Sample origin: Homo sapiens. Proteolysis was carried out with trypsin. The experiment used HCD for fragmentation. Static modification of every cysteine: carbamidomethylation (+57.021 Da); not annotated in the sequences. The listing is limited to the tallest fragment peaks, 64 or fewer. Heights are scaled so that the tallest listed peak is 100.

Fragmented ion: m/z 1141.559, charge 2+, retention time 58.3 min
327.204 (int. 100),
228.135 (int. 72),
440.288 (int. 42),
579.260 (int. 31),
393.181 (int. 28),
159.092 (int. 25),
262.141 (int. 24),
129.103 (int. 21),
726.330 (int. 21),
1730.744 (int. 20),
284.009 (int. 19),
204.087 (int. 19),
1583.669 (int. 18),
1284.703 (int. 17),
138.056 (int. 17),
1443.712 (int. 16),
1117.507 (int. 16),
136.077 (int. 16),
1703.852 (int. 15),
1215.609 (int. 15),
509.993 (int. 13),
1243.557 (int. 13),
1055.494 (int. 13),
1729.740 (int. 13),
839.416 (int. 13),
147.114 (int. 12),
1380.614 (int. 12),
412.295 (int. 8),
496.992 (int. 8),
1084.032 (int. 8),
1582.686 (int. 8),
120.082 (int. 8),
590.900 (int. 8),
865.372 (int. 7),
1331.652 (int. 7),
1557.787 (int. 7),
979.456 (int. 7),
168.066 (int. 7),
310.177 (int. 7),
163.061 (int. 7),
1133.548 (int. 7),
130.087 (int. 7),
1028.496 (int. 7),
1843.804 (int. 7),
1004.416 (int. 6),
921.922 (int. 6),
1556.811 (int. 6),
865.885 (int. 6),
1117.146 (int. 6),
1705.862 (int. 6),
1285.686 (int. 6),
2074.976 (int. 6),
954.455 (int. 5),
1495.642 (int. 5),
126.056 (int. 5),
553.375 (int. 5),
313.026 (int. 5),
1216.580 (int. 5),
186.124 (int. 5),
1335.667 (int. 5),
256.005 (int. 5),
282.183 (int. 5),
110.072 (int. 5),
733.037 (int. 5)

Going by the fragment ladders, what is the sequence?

From precursor m/z 1141.559 and charge 2+, the neutral mass comes to 2281.103 Da.

y series from the C-terminal end, starting value H2O + H+ (19.018):
y1 147.114: +128.096 = K
y2 262.141: +115.027 = D
y3 393.181: +131.040 = M
y4 579.260: +186.079 = W
y5 726.330: +147.070 = F
y6 839.416: +113.086 = L/I
y7 954.455: +115.039 = D
y8 1055.494: +101.039 = T
y10 1243.557: +188.063 = possibly G + M, or S + T (order not shown)
y11 1380.614: +137.057 = H
y12 1495.642: +115.028 = D
y13 1582.686: +87.044 = S
y14 1729.740: +147.054 = F
Spacing between the final y ion and MH+: 552.37 = a gap, not read here

b ions, from the N-terminus, starting at a proton (1.007):
b2 228.135: +227.128 = possibly A + R, or L/I + N, or Q + V (order not shown)
b3 327.204: +99.069 = V
b4 440.288: +113.084 = L/I
b5 553.375: +113.087 = L/I
b 1443.712: +890.337 = a gap, not read here
b 1703.852: +260.140 = possibly F + L/I (order not shown)

Partial sequence: [gap 227.128]VLLFSDH[gap 188.063]TDLFWMDK. L is written for L/I.

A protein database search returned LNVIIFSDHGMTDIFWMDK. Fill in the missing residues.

- LN: calculated 227.127, observed 227.128
- GM: calculated 188.062, observed 188.063
Whole peptide: calculated 2281.091 Da, measured 2281.103.

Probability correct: 0.99
Explained peaks:
327.20,b3
228.14,b2
440.29,b4
579.26,y4
393.18,y3
159.09,immonium W
262.14,y2
129.10,y1-H2O
726.33,y5
1730.74,y14 iso1
1443.71,b13
1703.85,b15
1243.56,y10
1055.49,y8
1729.74,y14
839.42,y6
147.11,y1
1380.61,y11
412.30,a4
1582.69,y13
120.08,immonium F
865.37,y14^2
310.18,b3-NH3
130.09,y1-NH3
921.92,y15^2
954.46,y7
1495.64,y12
553.38,b5
110.07,immonium H